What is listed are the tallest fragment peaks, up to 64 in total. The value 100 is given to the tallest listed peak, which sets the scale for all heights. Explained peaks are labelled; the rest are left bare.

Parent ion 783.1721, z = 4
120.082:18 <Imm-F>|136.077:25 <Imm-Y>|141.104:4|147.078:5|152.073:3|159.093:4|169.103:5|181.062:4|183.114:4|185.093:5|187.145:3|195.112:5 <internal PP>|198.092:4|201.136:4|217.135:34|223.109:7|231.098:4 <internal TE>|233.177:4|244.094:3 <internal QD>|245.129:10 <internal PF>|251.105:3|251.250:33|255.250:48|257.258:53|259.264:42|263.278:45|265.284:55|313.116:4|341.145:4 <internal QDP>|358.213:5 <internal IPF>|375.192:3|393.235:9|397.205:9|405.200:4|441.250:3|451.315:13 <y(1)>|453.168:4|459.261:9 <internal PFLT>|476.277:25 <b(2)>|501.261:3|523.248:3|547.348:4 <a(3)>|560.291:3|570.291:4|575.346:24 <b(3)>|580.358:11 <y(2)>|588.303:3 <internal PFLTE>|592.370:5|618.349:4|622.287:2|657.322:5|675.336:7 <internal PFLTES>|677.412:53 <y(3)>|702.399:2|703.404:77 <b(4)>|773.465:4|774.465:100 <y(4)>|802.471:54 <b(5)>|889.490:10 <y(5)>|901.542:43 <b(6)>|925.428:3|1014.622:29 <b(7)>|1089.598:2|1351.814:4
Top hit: (tmtpro)-GNVQVVIPFLTESYSSSQDPPEK(tmtpro), very strong
Mods: a TMTpro tag on the N-terminus and a TMTpro tag on K23 | Formula: C128[13C]14H223N29[15N]4O45 | Error: +2.1 ppm | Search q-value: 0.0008 | Protein: Ubiquitin-like modifier-activating enzyme 1 (Uba1, G3IBG3) | Organism: Cricetulus griseus

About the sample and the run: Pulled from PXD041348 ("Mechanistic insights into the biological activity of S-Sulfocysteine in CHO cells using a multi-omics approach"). Sample from Cricetulus griseus. Sample details: run type: fraction series; strain: CHO-K1 GS; material: cells; extract: tryptic peptides, high pH reversed-phase fraction; fraction: fraction 3. The protease used was trypsin. Note that the instrument was timsTOF Pro.